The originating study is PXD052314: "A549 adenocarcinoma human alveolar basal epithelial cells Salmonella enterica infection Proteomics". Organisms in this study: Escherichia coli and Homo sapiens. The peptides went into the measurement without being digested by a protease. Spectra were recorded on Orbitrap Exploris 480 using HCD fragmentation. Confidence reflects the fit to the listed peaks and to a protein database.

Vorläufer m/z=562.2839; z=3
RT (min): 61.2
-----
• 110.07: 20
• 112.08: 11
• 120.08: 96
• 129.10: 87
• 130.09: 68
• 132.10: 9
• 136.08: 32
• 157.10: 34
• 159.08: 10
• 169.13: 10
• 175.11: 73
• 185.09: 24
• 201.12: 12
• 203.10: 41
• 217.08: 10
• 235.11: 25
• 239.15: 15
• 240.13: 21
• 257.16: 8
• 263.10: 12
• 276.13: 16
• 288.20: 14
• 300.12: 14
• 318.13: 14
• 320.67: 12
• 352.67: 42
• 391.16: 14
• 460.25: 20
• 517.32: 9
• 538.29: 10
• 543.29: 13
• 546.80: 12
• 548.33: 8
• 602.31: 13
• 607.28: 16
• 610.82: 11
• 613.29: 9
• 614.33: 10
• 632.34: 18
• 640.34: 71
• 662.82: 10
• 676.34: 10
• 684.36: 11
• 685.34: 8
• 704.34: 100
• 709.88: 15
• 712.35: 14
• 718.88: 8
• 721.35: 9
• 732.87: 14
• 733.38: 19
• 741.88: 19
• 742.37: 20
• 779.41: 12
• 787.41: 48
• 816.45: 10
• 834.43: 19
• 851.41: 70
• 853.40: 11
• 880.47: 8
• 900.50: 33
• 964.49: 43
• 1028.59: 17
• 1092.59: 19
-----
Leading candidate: TTDFQKIFPM(ox)GDRL, probability 0.99
Modified residues: oxidation on M10; Cleavages seen: 10 of 13; Source protein: Proteasome subunit beta type-3 (PSMB3, P49720); Protein positions: 36-49; Protein's organism: Homo sapiens; Observed mass: 1683.830 Da; Stretches of unproven order: F4-Q5, G11-D12
Ion assignments:
  120.08 imm(F)
  132.10 y1
  175.11 a2
  185.09 b2-H2O
  203.10 b2
  217.08 internal TD
  235.11 internal DF-CO
  257.16 internal QK
  263.10 internal DF
  276.13 internal FQ
  288.20 y2
  300.12 b3-H2O
  318.13 b3
  320.67 y6-CH4SO 2+
  352.67 y6 2+
  391.16 internal DFQ
  460.25 y4
  517.32 internal FQKI
  543.29 y5-CH4SO
  546.80 y9 2+
  602.31 y10-NH3 2+
  607.28 y5
  640.34 y6-CH4SO
  684.36 y11 2+
  704.34 y6
  709.88 y12-CH4SO 2+
  721.35 b6
  732.87 y12-H2O 2+
  733.38 y12-H2O 2+ M+1
  741.88 y12 2+
  787.41 y7-CH4SO
  834.43 b7
  851.41 y7
  900.50 y8-CH4SO
  964.49 y8
  1028.59 y9-CH4SO
  1092.59 y9